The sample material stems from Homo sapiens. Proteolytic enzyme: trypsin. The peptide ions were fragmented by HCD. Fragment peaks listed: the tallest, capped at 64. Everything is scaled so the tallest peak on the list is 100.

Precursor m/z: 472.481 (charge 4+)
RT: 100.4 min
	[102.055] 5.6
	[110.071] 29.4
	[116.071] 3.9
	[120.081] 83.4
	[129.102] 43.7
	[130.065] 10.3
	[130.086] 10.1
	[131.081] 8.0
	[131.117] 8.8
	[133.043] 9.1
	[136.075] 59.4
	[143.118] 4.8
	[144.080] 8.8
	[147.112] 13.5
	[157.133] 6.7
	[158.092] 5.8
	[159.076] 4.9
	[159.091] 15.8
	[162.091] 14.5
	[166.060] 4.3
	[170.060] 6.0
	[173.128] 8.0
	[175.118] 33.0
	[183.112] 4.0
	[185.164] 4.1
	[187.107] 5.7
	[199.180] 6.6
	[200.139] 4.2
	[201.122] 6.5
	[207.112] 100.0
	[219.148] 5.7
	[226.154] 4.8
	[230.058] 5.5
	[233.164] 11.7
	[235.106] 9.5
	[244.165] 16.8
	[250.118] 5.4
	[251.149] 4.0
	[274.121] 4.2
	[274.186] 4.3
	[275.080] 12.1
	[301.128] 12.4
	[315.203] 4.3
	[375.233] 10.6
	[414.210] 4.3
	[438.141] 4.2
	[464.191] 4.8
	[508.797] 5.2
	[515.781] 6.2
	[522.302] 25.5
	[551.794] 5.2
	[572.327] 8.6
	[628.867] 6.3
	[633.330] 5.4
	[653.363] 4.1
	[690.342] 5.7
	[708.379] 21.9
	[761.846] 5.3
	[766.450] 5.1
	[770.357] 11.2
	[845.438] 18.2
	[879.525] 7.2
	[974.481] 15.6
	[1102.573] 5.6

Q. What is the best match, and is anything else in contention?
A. SFIC[Carbamidomethyl]NYKEHWFTVR [high]

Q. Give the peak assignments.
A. 102.055 imm E; 110.071 imm H; 120.081 imm F; 133.043 imm C(cam); 136.075 imm Y; 158.092 y1-NH3+; 159.091 imm W; 173.128 int TV-CO; 175.118 y1+; 183.112 int TV-H2O; 201.122 int TV; 207.112 a2+; 235.106 b2+; 274.121 int IC[Carbamidomethyl]; 274.186 y2+; 275.080 int C[Carbamidomethyl]N; 375.233 y3+; 438.141 int C[Carbamidomethyl]NY; 522.302 y4+; 551.794 y8++; 690.342 y10++; 708.379 y5+; 761.846 y11-NH3++; 770.357 y11++; 845.438 y6+; 974.481 y7+; 1102.573 y8+

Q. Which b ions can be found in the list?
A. b2.

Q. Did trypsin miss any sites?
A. After K7; 1 in total.

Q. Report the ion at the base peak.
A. The m/z 207.112 peak is a2+, meaning the first 2 residues (SF), charge 1+, minus CO.